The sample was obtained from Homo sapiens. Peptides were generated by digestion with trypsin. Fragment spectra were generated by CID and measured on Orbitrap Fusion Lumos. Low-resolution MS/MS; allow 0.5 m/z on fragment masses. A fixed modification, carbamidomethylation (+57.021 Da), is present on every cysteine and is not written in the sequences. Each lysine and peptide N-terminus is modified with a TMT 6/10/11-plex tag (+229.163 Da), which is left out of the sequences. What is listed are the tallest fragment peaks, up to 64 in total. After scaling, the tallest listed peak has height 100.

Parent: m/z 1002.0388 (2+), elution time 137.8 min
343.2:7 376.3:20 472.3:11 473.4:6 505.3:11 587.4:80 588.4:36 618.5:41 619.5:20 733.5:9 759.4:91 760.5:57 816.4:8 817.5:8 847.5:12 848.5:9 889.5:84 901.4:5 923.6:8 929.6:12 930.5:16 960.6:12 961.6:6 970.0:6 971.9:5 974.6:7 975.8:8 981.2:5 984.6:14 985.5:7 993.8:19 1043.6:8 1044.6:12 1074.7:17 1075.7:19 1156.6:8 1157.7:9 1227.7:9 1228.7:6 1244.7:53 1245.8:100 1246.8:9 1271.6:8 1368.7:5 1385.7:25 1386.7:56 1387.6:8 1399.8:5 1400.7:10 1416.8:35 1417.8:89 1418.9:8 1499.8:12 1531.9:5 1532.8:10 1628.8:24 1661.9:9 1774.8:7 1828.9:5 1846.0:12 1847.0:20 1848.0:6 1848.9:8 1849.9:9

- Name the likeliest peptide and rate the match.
  LEDGDGINLNDIEK
ID confidence: 0.99

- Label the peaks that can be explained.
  [(343.2, "b1"), (376.3, "y1"), (472.3, "b2"), (505.3, "y2"), (587.4, "b3"), (588.4, "b3 isotope"), (618.5, "y3"), (619.5, "y3 isotope"), (733.5, "y4"), (759.4, "b5"), (760.5, "b5 isotope"), (816.4, "b6"), (847.5, "y5"), (929.6, "b7"), (960.6, "y6"), (961.6, "y6 isotope"), (1043.6, "b8"), (1074.7, "y7"), (1156.6, "b9"), (1227.7, "y9-NH3"), (1228.7, "y9-NH3 isotope"), (1244.7, "y9"), (1368.7, "b11-NH3"), (1385.7, "b11"), (1399.8, "y11-NH3"), (1416.8, "y11"), (1531.9, "y12")]

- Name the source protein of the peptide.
  CBP80/20-dependent translation initiation factor (CTIF, O43310), residues 150 to 163.

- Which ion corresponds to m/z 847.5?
  The m/z 847.5 peak is y5, meaning the last 5 residues (NDIEK), charge 1+.